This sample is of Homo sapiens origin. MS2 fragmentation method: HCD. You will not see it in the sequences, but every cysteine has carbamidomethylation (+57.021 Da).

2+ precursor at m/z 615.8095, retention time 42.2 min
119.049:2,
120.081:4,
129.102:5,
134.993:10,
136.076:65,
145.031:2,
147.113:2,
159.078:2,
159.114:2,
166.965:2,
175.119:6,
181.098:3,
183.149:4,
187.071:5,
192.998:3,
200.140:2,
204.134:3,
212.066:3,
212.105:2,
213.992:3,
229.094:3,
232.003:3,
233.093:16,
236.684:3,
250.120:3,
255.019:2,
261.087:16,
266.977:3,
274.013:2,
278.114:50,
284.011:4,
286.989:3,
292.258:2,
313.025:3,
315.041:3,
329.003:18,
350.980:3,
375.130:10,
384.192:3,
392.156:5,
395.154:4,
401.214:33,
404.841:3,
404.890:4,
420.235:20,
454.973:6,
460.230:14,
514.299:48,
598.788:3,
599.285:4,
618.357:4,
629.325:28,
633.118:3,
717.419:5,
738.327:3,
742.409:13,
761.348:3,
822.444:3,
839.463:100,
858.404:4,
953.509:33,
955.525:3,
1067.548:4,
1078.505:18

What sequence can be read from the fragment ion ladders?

For the precursor at m/z 615.8095 in charge state 2+, the neutral mass is 1229.604 Da.

Stepping through the y ions from the C-terminus, beginning from water plus a proton (19.018):
y1 175.119: +156.101 = R
y3 401.214: +226.095 = a gap that could be E + P
y4 514.299: +113.085 = L/I
y5 629.325: +115.026 = D
y6 742.409: +113.084 = L/I
y7 839.463: +97.054 = P
y8 953.509: +114.046 = N
y9 1067.548: +114.039 = N
From the last y ion to the intact peptide (MH+): 163.06 = Y

The b-ion series, read from the N-terminus, with a start of 1.007 (one proton):
b2 278.114: +277.107 = a gap that could be N + Y
b3 392.156: +114.042 = N

Sequence with mass gaps: YNNPLDL<gap 226.095>R. Mass does not tell L from I, so L stands for either.

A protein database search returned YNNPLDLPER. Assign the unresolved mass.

PE weighs 226.095, for the gap of 226.095.
Calculated mass 1229.604 Da; observed 1229.604 Da.

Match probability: 0.99
Interpreted peaks: 136.076 [immonium Y], 175.119 [y1+], 212.105 [NP internal], 229.094 [NN internal], 250.120 [a2+], 261.087 [b2-NH3+], 278.114 [b2+], 375.130 [b3-NH3+], 384.192 [y3-NH3+], 392.156 [b3+], 401.214 [y3+], 420.235 [y7++], 514.299 [y4+], 629.325 [y5+], 742.409 [y6+], 822.444 [y7-NH3+], 839.463 [y7+], 953.509 [y8+], 1067.548 [y9+]